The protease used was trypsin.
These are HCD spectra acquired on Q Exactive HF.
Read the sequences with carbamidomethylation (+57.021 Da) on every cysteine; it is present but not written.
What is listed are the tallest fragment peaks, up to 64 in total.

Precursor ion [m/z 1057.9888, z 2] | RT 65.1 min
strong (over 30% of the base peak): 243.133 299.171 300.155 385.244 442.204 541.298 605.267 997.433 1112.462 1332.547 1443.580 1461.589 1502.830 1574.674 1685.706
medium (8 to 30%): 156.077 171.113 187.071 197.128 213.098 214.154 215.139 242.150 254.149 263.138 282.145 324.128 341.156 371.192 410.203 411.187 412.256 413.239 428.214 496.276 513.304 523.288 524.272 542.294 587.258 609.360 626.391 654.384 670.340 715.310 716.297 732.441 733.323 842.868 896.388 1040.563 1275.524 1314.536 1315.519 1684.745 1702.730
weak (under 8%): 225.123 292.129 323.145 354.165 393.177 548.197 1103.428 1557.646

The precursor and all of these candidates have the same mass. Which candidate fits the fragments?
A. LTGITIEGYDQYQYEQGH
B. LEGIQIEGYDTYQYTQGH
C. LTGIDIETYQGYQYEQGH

B (LEGIQIEGYDTYQYTQGH).

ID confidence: 99%
Fragment assignments: y1 156.077 | GI internal 171.113 | EG internal 187.071 | y2 213.098 | IQ-CO internal 214.154 | a2 215.139 | b2-H2O 225.123 | IQ internal 242.150 | b2 243.133 | b3-H2O 282.145 | YQ internal 292.129 | GIQ internal 299.171 | b3 300.155 | y3-H2O 323.145 | y3-NH3 324.128 | y3 341.156 | QIE internal 371.192 | a4 385.244 | TYQ internal 393.177 | GIQI internal 412.256 | b4 413.239 | EGIQ internal 428.214 | y4 442.204 | a5 513.304 | b5-H2O 523.288 | b5-NH3 524.272 | b5 541.298 | y5-H2O 587.258 | y5 605.267 | b6 654.384 | y6-H2O 715.310 | y6-NH3 716.297 | y6 733.323 | y14-H2O++ 842.868 | y7 896.388 | y8 997.433 | y9 1112.462 | y10 1275.524 | y11-H2O 1314.536 | y11-NH3 1315.519 | y11 1332.547 | y12-H2O 1443.580 | y12 1461.589 | y13-NH3 1557.646 | y13 1574.674 | y14-NH3 1685.706 | y14 1702.730